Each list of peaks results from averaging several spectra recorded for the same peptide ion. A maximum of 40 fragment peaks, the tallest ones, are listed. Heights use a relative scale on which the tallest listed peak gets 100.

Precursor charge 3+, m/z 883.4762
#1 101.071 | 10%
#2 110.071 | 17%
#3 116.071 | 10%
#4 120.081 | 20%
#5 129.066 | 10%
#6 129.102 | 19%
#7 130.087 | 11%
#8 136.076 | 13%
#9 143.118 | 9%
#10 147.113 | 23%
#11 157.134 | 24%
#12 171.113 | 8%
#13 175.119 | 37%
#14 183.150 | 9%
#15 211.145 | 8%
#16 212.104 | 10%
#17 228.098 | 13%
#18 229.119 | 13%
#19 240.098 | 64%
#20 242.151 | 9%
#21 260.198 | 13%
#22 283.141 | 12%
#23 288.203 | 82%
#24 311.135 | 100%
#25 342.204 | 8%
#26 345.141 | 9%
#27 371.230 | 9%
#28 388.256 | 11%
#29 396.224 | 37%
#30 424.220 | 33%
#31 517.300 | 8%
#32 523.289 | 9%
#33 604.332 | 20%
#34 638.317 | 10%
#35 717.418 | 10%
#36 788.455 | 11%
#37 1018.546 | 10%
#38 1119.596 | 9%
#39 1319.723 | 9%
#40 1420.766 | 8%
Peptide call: Q(-17.03)QAIVDLLLNHTSLTTEALSEQLK
Confidence: 99%
Chemical formula: C116H194N30O40 | Monoisotopic mass: 2647.4069 Da | Share of listed intensity explained: 67% | Cleavages seen: 15 of 23 | Protein match: L-fucose operon activator (fucR, P0ACK8) | Residues: 6-29 | Organism: Escherichia coli
Annotated peaks: imm(Q) 101.071, imm(H) 110.071, y1-H2O 129.102, y1-NH3 130.087, y1 147.113, a2 212.104, int(DL) 229.119, b2 240.098, int(QL) 242.151, y2 260.198, a3 283.141, b3 311.135, int(DLL) 342.204, int(SEQ) 345.141, y3-NH3 371.230, y3 388.256, a4 396.224, b4 424.220, y4 517.300, b5 523.289, y5 604.332, b6 638.317, y6 717.418, y7 788.455, y9 1018.546, y10 1119.596, y13 1420.766

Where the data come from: Organism: Escherichia coli. For these spectra the fragmentation method was HCD.